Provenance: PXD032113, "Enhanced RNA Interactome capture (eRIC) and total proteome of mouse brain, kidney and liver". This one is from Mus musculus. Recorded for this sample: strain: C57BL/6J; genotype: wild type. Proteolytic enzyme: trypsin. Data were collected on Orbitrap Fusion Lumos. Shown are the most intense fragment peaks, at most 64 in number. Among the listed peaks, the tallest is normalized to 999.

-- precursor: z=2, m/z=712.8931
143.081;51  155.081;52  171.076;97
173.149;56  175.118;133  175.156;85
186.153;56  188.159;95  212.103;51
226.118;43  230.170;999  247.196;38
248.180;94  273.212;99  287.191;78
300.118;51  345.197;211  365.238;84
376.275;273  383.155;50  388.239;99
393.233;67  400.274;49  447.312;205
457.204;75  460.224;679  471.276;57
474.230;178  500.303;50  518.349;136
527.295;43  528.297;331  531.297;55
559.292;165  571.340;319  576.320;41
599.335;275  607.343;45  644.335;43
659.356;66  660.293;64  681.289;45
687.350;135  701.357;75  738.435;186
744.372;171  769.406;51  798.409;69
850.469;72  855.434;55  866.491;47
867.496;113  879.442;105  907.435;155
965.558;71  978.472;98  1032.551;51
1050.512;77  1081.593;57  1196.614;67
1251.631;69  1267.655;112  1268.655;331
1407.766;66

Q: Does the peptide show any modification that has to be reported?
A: Affirmative: a TMT 6/10/11-plex tag on the N-terminus and a TMT 6/10/11-plex tag on K9.

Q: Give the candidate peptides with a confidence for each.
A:
* [TMT6plex]-DDVQGYAAK[TMT6plex] (0.99)

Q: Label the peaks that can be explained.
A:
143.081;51[unassigned]  155.081;52[unassigned]  171.076;97[unassigned]
173.149;56[unassigned]  175.118;133[unassigned]  175.156;85[unassigned]
186.153;56[unassigned]  188.159;95[unassigned]  212.103;51[unassigned]
226.118;43[unassigned]  230.170;999[cleaved tag]  247.196;38[unassigned]
248.180;94[unassigned]  273.212;99[unassigned]  287.191;78[unassigned]
300.118;51[unassigned]  345.197;211[b1]  365.238;84[unassigned]
376.275;273[y1]  383.155;50[unassigned]  388.239;99[unassigned]
393.233;67[unassigned]  400.274;49[unassigned]  447.312;205[y2]
457.204;75[unassigned]  460.224;679[b2]  471.276;57[unassigned]
474.230;178[unassigned]  500.303;50[unassigned]  518.349;136[y3]
527.295;43[unassigned]  528.297;331[unassigned]  531.297;55[a3]
559.292;165[b3]  571.340;319[unassigned]  576.320;41[unassigned]
599.335;275[unassigned]  607.343;45[unassigned]  644.335;43[unassigned]
659.356;66[a4]  660.293;64[unassigned]  681.289;45[unassigned]
687.350;135[b4]  701.357;75[unassigned]  738.435;186[y5]
744.372;171[b5]  769.406;51[unassigned]  798.409;69[unassigned]
850.469;72[unassigned]  855.434;55[unassigned]  866.491;47[y6]
867.496;113[unassigned]  879.442;105[a6]  907.435;155[b6]
965.558;71[y7]  978.472;98[b7]  1032.551;51[unassigned]
1050.512;77[unassigned]  1081.593;57[unassigned]  1196.614;67[unassigned]
1251.631;69[unassigned]  1267.655;112[unassigned]  1268.655;331[unassigned]
1407.766;66[unassigned]

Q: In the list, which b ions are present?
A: b1, b2, b3, b4, b5, b6 and b7.

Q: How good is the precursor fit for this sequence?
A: The deviation from the calculated m/z of 712.8929 is +0.3 ppm.

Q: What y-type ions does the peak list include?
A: y1, y2, y3, y5, y6 and y7.